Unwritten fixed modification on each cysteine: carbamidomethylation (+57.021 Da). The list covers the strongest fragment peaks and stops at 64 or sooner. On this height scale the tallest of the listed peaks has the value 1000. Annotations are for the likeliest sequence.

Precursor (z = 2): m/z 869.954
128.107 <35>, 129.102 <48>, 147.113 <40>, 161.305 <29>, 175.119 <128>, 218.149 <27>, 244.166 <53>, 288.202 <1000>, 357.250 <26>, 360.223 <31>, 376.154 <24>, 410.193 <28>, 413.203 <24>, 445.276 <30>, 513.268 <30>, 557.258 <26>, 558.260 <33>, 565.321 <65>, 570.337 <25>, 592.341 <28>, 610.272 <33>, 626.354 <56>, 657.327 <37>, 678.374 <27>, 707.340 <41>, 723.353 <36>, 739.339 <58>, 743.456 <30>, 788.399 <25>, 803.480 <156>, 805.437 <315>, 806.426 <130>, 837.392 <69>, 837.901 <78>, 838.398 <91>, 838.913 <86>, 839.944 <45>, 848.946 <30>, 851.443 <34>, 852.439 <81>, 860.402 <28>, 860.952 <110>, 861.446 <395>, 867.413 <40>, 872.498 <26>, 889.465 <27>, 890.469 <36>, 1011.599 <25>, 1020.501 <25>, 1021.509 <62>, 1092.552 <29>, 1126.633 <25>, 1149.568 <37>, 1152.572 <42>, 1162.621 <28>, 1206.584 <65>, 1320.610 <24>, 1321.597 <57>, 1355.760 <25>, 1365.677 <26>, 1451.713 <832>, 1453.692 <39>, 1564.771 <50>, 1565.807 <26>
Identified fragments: 175.119 [y1 +R], 288.202 [y2 +I], 743.456 [y6], 872.498 [y7 +E], 565.321 [y9++ +KE], 610.272 [b5], 867.413 [b7 +KE], 1451.713 [b12], 1564.771 [b13 +I], 805.437 [y13-H2O++], 860.952 [p-H2O++], 861.446 [p-NH3++]
What it could be: {"[Gln->pyro-Glu]-QIQQEKEEAIRDIR": "90%"}
Chemical formula: C73H123N23O26
Calculated mass: 1737.9010 Da
Intensity explained: 57%
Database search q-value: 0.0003
From protein: ATP synthase subunit b (atpF, A0A139LI99)
Precursor neutral mass: 1737.893 Da
Stretches of unproven order: Q1-E5, K6-E7, A9-D12

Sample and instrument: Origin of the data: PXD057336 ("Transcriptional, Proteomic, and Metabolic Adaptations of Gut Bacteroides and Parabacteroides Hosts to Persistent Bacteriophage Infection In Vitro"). Protein cleavage by trypsin. Which instrument and fragmentation? Orbitrap Exploris 480 and HCD.